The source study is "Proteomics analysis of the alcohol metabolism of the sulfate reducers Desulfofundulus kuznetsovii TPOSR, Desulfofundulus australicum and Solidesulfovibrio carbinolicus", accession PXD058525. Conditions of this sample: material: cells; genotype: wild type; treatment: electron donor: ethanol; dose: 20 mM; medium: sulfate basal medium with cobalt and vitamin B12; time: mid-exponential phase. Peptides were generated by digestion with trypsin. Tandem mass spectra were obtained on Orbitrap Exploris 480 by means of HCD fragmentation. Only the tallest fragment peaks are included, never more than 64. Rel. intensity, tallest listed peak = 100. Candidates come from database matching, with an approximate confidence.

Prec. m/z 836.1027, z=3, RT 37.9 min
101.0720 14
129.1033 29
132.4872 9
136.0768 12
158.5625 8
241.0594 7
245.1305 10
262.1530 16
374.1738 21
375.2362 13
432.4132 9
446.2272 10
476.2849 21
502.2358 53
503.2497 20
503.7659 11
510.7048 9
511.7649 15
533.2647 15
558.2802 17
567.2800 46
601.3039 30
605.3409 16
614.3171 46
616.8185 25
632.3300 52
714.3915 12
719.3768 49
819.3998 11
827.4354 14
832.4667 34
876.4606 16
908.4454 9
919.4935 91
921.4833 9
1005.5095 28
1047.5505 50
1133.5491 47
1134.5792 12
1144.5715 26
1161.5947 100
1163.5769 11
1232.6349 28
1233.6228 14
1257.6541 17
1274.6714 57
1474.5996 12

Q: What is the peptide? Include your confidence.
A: TTDKSVPFEQVINQSLNETLSR (99%)

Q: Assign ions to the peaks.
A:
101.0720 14 immonium Q
129.1033 29 none
132.4872 9 none
136.0768 12 none
158.5625 8 none
241.0594 7 none
245.1305 10 y2-NH3+
262.1530 16 y2+
374.1738 21 int. PFE
375.2362 13 y3+
432.4132 9 none
446.2272 10 b4+
476.2849 21 y4+
502.2358 53 int. PFEQ
503.2497 20 b9++
503.7659 11 none
510.7048 9 none
511.7649 15 none
533.2647 15 b5+
558.2802 17 b10-H2O++
567.2800 46 b10++
601.3039 30 int. PFEQV
605.3409 16 y5+
614.3171 46 b6-H2O+
616.8185 25 b11++
632.3300 52 b6+
714.3915 12 int. PFEQVI
719.3768 49 y6+
819.3998 11 none
827.4354 14 none
832.4667 34 y7+
876.4606 16 b8+
908.4454 9 none
919.4935 91 y8+
921.4833 9 none
1005.5095 28 b9+
1047.5505 50 y9+
1133.5491 47 b10+
1134.5792 12 none
1144.5715 26 y10-NH3+
1161.5947 100 y10+
1163.5769 11 none
1232.6349 28 b11+
1233.6228 14 none
1257.6541 17 y11-NH3+
1274.6714 57 y11+
1474.5996 12 none

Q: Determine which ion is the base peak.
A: That peak, m/z 1161.5947, is y10+: the last 10 residues (NQSLNETLSR), charge 1+.

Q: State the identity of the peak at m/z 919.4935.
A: mz=919.4935; ion=y8+; description=the last 8 residues (SLNETLSR), charge 1+

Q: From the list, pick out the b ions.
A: b4, b5, b6, b8, b9, b10 and b11.

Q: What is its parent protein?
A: Protein-export membrane protein SecF (secF, A0A4V0YQS6, Solidesulfovibrio carbinolicus), residues 270 to 291.